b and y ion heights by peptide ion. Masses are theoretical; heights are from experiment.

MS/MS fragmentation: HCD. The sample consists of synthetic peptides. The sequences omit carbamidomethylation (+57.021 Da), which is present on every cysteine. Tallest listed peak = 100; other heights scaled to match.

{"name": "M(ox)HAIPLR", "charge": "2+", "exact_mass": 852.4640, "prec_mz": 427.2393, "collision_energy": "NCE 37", "masses": [175.119,285.102,288.203,353.722,356.139,385.256,469.223,498.340,569.377,706.436], "heights": [50,19,3,26,15,58,4,37,100,10], "assignment": ["y1","b2","y2","y6++","b3","y3","b4","y4","y5","y6"]}

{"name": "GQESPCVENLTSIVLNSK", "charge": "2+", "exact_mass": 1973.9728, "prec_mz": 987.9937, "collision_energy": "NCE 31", "masses": [147.113,186.087,234.145,315.130,348.188,402.162,461.272,560.340,659.245,673.424,738.890,758.314,760.456,787.416,830.932,861.504,887.356,974.588,1088.631,1215.531,1217.674,1302.563,1316.742,1415.647,1476.773,1573.825,1660.857,1789.900], "heights": [9,92,35,31,61,19,77,65,5,19,2,11,41,100,15,62,7,30,40,2,68,2,26,3,15,66,11,3], "assignment": ["y1","b2","y2","b3","y3","b4","y4","y5","b6","y6","y13++","b7","y7","y14++","y15++","y8","b8","y9","y10","b11","y11","b12","y12","b13","y13","y14","y15","y16"]}

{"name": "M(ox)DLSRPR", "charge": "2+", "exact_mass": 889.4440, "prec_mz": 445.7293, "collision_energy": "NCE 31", "masses": [175.119,258.156,263.070,272.172,314.698,372.212,376.154,515.305,619.287,628.389,716.340,743.416], "heights": [13,1,8,19,100,6,3,7,5,3,2,3], "assignment": ["y1","y4++","b2","y2","y5++","y6++","b3","y4","b5","y5","b6","y6"]}

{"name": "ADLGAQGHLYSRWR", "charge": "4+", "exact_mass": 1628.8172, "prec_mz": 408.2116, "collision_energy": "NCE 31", "masses": [175.119,187.071,339.851,358.858,361.198,384.201,401.544,425.223,440.743,444.230,481.925,509.272,517.299,520.267,537.783,601.812,604.331,637.331,665.842,750.353,767.395,863.437,880.479], "heights": [9,12,2,3,3,5,4,8,9,12,1,13,2,2,62,40,1,20,100,7,3,5,3], "assignment": ["y1","b2","y7+++","y8+++","y2","y5++","y9+++","y10+++","y6++","y11+++","y12+++","y7++","y3","y13+++","y8++","y9++","y4","y10++","y11++","b8","y5","b9","y6"]}

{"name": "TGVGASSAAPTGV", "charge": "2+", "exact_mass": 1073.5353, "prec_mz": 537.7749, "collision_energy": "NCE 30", "masses": [118.086,159.076,175.108,258.145,276.155,373.208,386.203,444.245,631.305,702.342,799.394,817.405,900.442,957.464], "heights": [22,12,44,12,10,100,7,15,11,25,7,10,6,10], "assignment": ["y1","b2","y2","b3","y3","y4","b5","y5","b8","b9","b10","y10","b11","b12"]}